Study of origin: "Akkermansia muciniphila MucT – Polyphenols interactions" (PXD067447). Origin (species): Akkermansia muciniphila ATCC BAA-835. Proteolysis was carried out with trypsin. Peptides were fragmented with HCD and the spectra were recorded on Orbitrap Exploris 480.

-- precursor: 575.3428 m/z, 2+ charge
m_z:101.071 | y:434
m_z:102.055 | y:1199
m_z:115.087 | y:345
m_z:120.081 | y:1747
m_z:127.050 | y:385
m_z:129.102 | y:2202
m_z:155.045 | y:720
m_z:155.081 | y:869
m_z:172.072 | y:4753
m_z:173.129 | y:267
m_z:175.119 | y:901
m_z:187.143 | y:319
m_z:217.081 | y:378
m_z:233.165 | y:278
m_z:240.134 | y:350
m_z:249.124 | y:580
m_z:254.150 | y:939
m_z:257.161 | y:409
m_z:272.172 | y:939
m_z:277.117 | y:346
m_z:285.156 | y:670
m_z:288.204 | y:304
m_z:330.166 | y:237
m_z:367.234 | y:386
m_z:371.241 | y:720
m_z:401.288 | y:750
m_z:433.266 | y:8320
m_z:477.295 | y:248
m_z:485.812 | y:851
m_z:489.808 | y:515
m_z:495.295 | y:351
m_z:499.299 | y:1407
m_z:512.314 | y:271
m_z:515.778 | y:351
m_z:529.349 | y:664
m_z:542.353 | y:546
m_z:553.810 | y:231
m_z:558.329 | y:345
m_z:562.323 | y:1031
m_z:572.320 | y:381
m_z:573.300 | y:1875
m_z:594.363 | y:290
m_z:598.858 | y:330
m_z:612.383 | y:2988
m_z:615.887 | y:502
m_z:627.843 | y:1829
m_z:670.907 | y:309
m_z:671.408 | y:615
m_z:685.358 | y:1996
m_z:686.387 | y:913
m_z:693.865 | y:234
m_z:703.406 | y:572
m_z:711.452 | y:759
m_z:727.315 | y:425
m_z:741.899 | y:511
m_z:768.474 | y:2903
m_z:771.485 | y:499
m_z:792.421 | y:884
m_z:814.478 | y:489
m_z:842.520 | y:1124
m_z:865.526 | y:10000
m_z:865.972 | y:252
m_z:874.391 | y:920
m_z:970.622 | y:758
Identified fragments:
- y1, 175.119
- y2, 272.172
- y3, 371.241
- y4, 499.299
- y5, 612.383
- y6, 711.452
- y7, 768.474
- y8, 865.526
- y8++, 433.266
- y9++, 489.808
- b2, 172.072
- b3, 285.156
- b2-NH3, 155.045
- a3, 257.161
- int(PG), 155.081
- int(PGV), 254.150
- int(LPGV), 367.234
- int(PGVLQ), 495.295
- int(PGVLQV), 594.363
- imm Q, 101.071
Candidate: GNLPGVLQVPR (prob. 99%)
Modifications: none | Chemical formula: C51H88N16O14 | Calculated mass: 1148.6666 Da | Mass error: +3.9 ppm | Bonds covered: 9 of 10 | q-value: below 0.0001 | Protein: L-serine dehydratase (Amuc_1268, B2URK8) | Residues: 232-242 | Organism: Akkermansia muciniphila | Measured neutral mass: 1148.671 Da